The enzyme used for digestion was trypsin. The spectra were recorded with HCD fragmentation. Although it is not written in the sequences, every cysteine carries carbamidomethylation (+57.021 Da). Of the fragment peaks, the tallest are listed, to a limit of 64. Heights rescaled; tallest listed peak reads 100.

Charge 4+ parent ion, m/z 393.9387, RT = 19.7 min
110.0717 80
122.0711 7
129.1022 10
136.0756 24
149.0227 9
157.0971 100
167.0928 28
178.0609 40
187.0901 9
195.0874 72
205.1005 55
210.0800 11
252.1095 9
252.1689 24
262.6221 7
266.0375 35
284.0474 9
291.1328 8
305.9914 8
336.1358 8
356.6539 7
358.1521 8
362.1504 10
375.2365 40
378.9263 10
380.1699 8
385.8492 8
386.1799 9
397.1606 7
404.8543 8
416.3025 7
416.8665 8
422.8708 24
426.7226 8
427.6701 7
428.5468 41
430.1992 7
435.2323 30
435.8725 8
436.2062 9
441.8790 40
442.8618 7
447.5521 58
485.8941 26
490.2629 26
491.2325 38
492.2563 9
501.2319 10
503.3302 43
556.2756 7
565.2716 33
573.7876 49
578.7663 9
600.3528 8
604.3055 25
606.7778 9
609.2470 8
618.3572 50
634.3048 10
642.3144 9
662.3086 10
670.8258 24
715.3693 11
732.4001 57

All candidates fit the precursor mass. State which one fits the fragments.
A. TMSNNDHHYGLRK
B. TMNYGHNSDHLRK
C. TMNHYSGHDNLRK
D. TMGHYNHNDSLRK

TMGHYNHNDSLRK, labeled D.

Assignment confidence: 0.99
Peaks accounted for:
  110.0717 immonium H
  195.0874 internal GH
  447.5521 y11+++
  732.4001 y6+
  205.1005 a2+
  618.3572 y5+
  573.7876 y9++
  503.3302 y4+
  428.5468 y10+++
  491.2325 y12+++
  565.2716 y9-NH3++
  435.2323 y7++
  167.0928 internal GH-CO
  252.1689 y4++
  670.8258 y11++
  136.0756 immonium Y
  715.3693 y6-NH3+
  129.1022 y1-H2O+
  662.3086 y11-NH3++
  492.2563 y8++
  252.1095 internal NH
  642.3144 y10++
  426.7226 y7-NH3++
  600.3528 y5-H2O+
  358.1521 internal GHY
  416.3025 y3+